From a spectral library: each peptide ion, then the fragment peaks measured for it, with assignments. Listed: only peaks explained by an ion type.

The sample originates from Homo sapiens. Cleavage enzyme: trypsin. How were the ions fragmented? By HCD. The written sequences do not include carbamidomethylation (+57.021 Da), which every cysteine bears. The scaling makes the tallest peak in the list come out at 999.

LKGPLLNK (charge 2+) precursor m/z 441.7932
70.066 136 immonium P
84.081 206 immonium K-NH3
86.097 351 immonium L/I
101.108 17 immonium K
129.102 999 y1-H2O
130.086 50 y1-NH3
147.113 67 y1
225.160 26 b2-NH3
242.186 35 b2
261.156 89 y2
268.166 63 int(GPL)
374.240 43 y3
376.736 24 y7-NH3 2+
385.250 21 y7 2+
487.322 17 y4
509.345 17 b5
584.378 32 y5
641.399 196 y6
769.489 25 y7
Estimated probability: 0.99